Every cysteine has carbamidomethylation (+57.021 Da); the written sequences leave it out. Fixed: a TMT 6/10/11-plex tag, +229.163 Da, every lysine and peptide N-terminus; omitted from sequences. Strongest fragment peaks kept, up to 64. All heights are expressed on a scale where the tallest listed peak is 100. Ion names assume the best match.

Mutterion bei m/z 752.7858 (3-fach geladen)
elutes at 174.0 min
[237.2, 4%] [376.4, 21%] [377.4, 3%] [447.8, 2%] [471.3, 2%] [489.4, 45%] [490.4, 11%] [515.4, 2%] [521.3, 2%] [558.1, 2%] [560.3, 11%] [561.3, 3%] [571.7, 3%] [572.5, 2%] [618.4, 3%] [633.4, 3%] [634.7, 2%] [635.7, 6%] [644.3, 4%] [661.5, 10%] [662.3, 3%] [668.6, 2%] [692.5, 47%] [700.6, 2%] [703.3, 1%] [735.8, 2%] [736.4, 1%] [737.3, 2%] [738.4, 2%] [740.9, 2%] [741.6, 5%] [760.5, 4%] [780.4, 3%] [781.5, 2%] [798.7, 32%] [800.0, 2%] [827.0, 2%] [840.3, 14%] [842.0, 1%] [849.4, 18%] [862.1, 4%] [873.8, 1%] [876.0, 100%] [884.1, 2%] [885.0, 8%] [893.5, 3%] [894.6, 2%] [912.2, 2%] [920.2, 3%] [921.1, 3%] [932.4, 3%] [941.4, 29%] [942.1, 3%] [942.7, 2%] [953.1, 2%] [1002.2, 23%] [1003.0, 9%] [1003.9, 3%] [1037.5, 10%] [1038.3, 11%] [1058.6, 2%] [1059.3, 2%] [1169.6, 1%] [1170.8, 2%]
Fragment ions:
376.4: y1 +K
489.4: y2 +I
560.3: y3 +A
661.5: y4 +T
760.5: y5 +V
558.1: y8^2 +QIL
932.4: b6
635.7: b9^2 +PIQ
692.5: b10^2 +I
798.7: b12^2 +LV
849.4: b13^2 +T
941.4: b15^2 +AI
471.3: y2-H2O
840.3: b13-H2O^2
377.4: y1 iso1
490.4: y2 iso1
561.3: y3 iso1
Match: LMTDQNPIQILVTAIK
Match probability: 0.99
Share of listed intensity explained: 50%; Bonds covered: 9 of 15; Species: Paratrimastix pyriformis; Precursor neutral mass: 2255.336 Da; Peptide ends: one end was not made by the enzyme

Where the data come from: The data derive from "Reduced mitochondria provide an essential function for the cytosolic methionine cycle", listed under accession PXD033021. The sample comes from Paratrimastix pyriformis. Sample conditions: material: cells; tmt channels: differential centrifugation subcellular fractions (LOPIT). Enzyme used for proteolysis: trypsin. Spectra were recorded on Orbitrap Fusion using CID fragmentation. MS2 resolution: low (0.5 m/z tolerance).